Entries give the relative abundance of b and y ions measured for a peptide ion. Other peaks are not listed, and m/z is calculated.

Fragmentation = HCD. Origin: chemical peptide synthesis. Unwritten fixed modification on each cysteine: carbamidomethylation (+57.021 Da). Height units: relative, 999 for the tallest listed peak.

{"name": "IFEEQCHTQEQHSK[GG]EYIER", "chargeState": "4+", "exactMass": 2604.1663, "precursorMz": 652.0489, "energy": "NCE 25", "msms": [[261.160,80,"b2"],[390.202,10,"b3"],[588.294,20,"y8(2+)"],[600.287,10,"y13(3+)"],[652.323,999,"y9(2+)"],[696.317,40,"y15(3+)"],[709.352,10,"y5"],[716.844,10,"y10(2+)"],[739.331,100,"y16(3+)"],[780.874,10,"y11(2+)"],[782.345,639,"y17(3+)"],[831.368,619,"y18(3+)"],[899.927,20,"y13(2+)"],[979.942,20,"y14(2+)"],[1038.521,20,"y7"],[1043.972,10,"y15(2+)"]]}

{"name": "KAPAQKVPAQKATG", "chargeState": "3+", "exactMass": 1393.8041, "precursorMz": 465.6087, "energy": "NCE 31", "msms": [[177.087,88,"y2"],[200.139,316,"b2"],[297.192,105,"b3"],[312.695,35,"b6(2+)"],[336.687,684,"y7(2+)"],[362.229,281,"b7(2+)"],[368.229,88,"b4"],[376.219,123,"y4"],[386.222,53,"y8(2+)"],[410.756,35,"b8(2+)"],[446.274,35,"b9(2+)"],[496.288,386,"b5"],[504.278,386,"y5"],[510.303,140,"b10(2+)"],[514.298,263,"y10(2+)"],[549.817,53,"y11(2+)"],[575.315,105,"y6"],[598.343,438,"y12(2+)"],[624.383,316,"b6"],[633.862,105,"y13(2+)"],[672.367,999,"y7"],[723.451,123,"b7"],[771.436,70,"y8"],[899.531,35,"y9"],[1027.589,53,"y10"]]}

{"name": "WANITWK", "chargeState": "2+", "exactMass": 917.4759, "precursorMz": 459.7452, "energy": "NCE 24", "msms": [[147.113,240,"y1"],[258.124,293,"b2"],[333.192,173,"y2"],[372.167,67,"b3"],[434.240,186,"y3"],[485.251,27,"b4"],[547.324,146,"y4"],[586.298,27,"b5"],[661.367,919,"y5"],[732.404,999,"y6"]]}

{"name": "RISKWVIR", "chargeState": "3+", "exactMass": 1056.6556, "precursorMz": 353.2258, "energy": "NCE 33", "msms": [[175.119,470,"y1"],[270.192,160,"b2"],[287.179,10,"y4(2+)"],[288.203,430,"y2"],[336.203,90,"b5(2+)"],[357.224,270,"b3"],[387.271,999,"y3"],[485.319,509,"b4"],[573.351,440,"y4"],[671.399,20,"b5"],[788.478,10,"y6"]]}

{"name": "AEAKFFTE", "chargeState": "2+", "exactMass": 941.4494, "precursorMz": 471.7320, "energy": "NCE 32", "msms": [[148.060,979,"y1"],[201.087,999,"b2"],[249.108,579,"y2"],[272.124,90,"b3"],[400.219,60,"b4"],[543.245,90,"y4"],[547.287,220,"b5"],[671.340,260,"y5"],[694.356,300,"b6"],[742.377,899,"y6"],[795.404,210,"b7"],[871.420,120,"y7"]]}

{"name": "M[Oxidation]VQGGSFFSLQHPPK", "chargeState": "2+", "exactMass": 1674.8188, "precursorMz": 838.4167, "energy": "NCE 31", "msms": [[147.113,40,"y1"],[244.166,230,"y2"],[247.111,240,"b2"],[341.218,999,"y3"],[375.170,300,"b3"],[432.191,40,"b4"],[478.277,190,"y4"],[489.213,30,"b5"],[576.245,20,"b6"],[606.336,60,"y5"],[651.336,70,"y12(2+)"],[715.365,160,"y13(2+)"],[719.420,60,"y6"],[806.452,330,"y7"],[953.520,180,"y8"],[1100.589,120,"y9"],[1187.621,120,"y10"],[1198.556,30,"b11"],[1244.642,160,"y11"],[1301.664,579,"y12"],[1335.615,90,"b12"],[1429.722,200,"y13"],[1528.791,30,"y14"]]}

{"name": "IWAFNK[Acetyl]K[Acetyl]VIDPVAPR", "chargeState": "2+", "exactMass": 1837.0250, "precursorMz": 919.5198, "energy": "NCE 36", "msms": [[175.119,30,"y1"],[272.172,170,"y2"],[300.171,140,"b2"],[343.209,60,"y3"],[371.208,70,"b3"],[539.330,999,"y5"],[632.319,20,"b5"],[654.357,70,"y6"],[767.441,80,"y7"],[802.425,10,"b6"],[866.509,110,"y8"],[1036.615,110,"y9"],[1206.720,50,"y10"],[1320.763,70,"y11"],[1467.832,40,"y12"],[1538.869,40,"y13"]]}

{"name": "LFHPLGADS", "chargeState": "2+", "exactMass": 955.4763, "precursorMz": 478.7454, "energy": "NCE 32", "msms": [[106.050,699,"y1"],[221.077,509,"y2"],[261.160,50,"b2"],[292.114,20,"y3"],[333.192,30,"b6(2+)"],[398.219,999,"b3"],[426.224,40,"b8(2+)"],[495.271,50,"b4"],[559.272,110,"y6"],[608.355,110,"b5"],[665.377,240,"b6"],[696.331,30,"y7"],[736.414,280,"b7"],[843.400,30,"y8"],[851.441,230,"b8"]]}

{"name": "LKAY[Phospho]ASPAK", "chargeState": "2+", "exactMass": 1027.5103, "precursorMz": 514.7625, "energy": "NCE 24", "msms": [[147.113,150,"y1"],[218.150,20,"y2"],[242.186,330,"b2"],[313.223,30,"b3"],[315.203,160,"y3"],[402.235,50,"y4"],[406.191,30,"b7(2+)"],[458.220,470,"y8(2+)"],[473.272,30,"y5"],[556.253,30,"b4"],[627.290,40,"b5"],[714.322,130,"b6"],[716.302,110,"y6"],[787.339,999,"y7"],[882.412,210,"b8"],[915.434,10,"y8"]]}